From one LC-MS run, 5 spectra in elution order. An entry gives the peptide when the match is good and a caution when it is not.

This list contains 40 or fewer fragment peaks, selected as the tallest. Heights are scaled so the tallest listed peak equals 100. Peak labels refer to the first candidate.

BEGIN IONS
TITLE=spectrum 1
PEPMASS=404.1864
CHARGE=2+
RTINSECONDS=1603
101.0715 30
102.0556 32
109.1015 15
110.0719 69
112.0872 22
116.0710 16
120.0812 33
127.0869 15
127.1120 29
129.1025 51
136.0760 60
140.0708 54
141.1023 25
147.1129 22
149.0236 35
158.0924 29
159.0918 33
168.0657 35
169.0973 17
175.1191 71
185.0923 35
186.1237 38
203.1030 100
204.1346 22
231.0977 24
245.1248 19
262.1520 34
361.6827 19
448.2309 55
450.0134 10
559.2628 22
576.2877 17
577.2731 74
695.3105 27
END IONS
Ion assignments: no assignments
Match: none found

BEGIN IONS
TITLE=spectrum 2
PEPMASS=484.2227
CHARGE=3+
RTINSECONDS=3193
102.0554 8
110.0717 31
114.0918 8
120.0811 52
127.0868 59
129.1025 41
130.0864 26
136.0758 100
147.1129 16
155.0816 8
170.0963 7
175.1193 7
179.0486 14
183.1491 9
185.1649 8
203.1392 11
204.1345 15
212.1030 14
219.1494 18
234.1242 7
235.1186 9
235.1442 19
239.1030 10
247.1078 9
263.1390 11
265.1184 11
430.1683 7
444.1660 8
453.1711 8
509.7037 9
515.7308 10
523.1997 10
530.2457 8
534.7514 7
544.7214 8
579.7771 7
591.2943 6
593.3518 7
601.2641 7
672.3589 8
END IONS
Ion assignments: no assignments
Match: no confident match

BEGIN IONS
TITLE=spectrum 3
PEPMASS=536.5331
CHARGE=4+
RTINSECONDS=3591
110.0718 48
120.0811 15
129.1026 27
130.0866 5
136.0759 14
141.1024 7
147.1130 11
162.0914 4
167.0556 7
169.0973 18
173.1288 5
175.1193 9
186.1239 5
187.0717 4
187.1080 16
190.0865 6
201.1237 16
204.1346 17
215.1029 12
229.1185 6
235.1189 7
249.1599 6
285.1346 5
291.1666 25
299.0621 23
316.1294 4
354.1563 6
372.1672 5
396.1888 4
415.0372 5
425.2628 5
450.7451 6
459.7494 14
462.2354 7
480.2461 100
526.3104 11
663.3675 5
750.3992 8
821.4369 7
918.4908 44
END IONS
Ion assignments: 175.1193 (y(1)), 425.2628 (y(3)), 526.3104 (y(4)), 663.3675 (y(5)), 750.3992 (y(6)), 821.4369 (y(7)), 918.4908 (y(8)), 459.7494 (y(8) 2+), 215.1029 (b(2)), 450.7451 (y(8)-H2O 2+), 187.1080 (a(2)), 354.1563 (int SFH-H2O), 372.1672 (int SFH), 110.0718 (H immonium), 120.0811 (F immonium)
Match: VDLSFHPTQSLPASHTHLR
Confidence in the match: fairly confident, 90%
Error: +2.9 ppm; Intensity explained: 38%; Organism: Equus caballus; Order not shown by the fragments: V1-D2, L3-L11, H17-L18

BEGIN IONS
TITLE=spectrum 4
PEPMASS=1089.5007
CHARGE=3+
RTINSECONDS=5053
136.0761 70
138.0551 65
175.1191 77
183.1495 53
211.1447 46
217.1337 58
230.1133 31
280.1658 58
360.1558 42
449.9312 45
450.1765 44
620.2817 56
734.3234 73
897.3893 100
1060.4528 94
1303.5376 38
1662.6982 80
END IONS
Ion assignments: 175.1191 (y(1)), 450.1765 (y(3)), 620.2817 (y(5)), 734.3234 (y(6)), 897.3893 (y(7)), 1060.4528 (y(8)), 1303.5376 (y(10)), 1662.6982 (y(13)), 230.1133 (b(3)), 183.1495 (int PL-CO), 211.1447 (int PL), 360.1558 (int PFD), 136.0761 (Y immonium)
Match: TAGYGINILGMDPLSTPFDNEYYNGLC[Carbamidomethyl]DR
Confidence in the match: fairly confident, 90%
Error: +3.3 ppm; Intensity explained: 78%; Organism: Equus caballus; Order not shown by the fragments: T1-G3, Y4-T16, P17-D19, N20-E21, G25-L26, C27-D28

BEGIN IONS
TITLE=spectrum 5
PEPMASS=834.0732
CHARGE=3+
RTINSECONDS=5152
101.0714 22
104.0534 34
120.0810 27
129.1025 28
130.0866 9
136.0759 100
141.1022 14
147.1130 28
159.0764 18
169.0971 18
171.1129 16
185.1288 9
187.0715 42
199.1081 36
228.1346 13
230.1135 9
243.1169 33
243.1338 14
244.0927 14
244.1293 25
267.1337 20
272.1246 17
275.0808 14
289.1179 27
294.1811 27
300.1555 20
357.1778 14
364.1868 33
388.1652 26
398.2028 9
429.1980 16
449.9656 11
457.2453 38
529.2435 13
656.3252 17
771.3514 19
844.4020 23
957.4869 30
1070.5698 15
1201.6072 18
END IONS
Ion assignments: 147.1130 (y(1)), 294.1811 (y(2)), 457.2453 (y(3)), 844.4020 (y(6)), 957.4869 (y(7)), 1070.5698 (y(8)), 1201.6072 (y(9)), 187.0715 (b(2)), 300.1555 (b(3)), 429.1980 (b(4)), 656.3252 (b(6)), 771.3514 (b(7)), 129.1025 (y(1)-H2O), 130.0866 (y(1)-NH3), 159.0764 (a(2)), 141.1022 (int PA-CO), 169.0971 (int PA), 185.1288 (int AL), 228.1346 (int NI), 230.1135 (int TQ), 243.1338 (int LE), 244.0927 (int EN), 275.0808 (int NC[Carbamidomethyl]), 357.1778 (int LEN), 388.1652 (int LNC[Carbamidomethyl]), 398.2028 (int PATQ), 529.2435 (int PATQM), 101.0714 (Q immonium), 104.0534 (M immonium), 120.0810 (F immonium), 136.0759 (Y immonium)
Match: DALENIDPATQMMILNC[Carbamidomethyl]IYFK
Confidence in the match: confident, 99%
Error: +5.2 ppm; Intensity explained: 76%; Organism: Equus caballus; Order not shown by the fragments: D1-A2, N5-I6, P8-M12, N16-I18

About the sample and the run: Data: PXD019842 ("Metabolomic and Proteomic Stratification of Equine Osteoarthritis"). Sample: Equus caballus. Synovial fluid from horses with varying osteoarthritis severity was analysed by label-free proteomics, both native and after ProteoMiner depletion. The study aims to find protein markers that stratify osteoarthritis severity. Recorded for this sample: material: synovial fluid; extract: ProteoMiner depleted. Proteins were cut into peptides with trypsin. Instrument used: Q Exactive.